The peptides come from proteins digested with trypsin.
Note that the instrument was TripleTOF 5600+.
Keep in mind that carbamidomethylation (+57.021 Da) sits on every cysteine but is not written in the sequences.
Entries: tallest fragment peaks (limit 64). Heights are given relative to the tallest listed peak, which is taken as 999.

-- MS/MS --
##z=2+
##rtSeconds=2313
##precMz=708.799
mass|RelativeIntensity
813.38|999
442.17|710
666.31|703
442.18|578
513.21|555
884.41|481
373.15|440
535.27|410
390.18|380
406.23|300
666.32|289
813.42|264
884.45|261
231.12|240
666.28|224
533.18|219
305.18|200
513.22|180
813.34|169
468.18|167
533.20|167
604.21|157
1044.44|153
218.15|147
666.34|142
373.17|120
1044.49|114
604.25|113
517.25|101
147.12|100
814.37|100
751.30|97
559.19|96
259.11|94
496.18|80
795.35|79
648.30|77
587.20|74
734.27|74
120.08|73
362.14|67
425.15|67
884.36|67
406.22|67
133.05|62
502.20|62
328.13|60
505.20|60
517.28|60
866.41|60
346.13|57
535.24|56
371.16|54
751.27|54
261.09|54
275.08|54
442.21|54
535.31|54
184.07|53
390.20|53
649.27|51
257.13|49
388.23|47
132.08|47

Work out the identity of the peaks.
147.12 [y1], 218.15 [y2], 305.18 [y3], 406.23 [y4], 535.27 [y5], 666.31 [y6], 813.38 [y7], 884.41 [y8], 1044.44 [y9], 259.11 [b2], 373.15 [b3], 533.18 [b4], 604.21 [b5], 751.30 [b6], 388.23 [y4-H2O], 648.30 [y6-H2O], 866.41 [y8-H2O], 587.20 [b5-NH3], 734.27 [b6-NH3], 231.12 [a2], 362.14 [internal-MET], 120.08 [immonium F]

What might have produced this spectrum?
(-17.03)-QFNCAFMETSAK - 0.99

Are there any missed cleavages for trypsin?
The peptide contains none.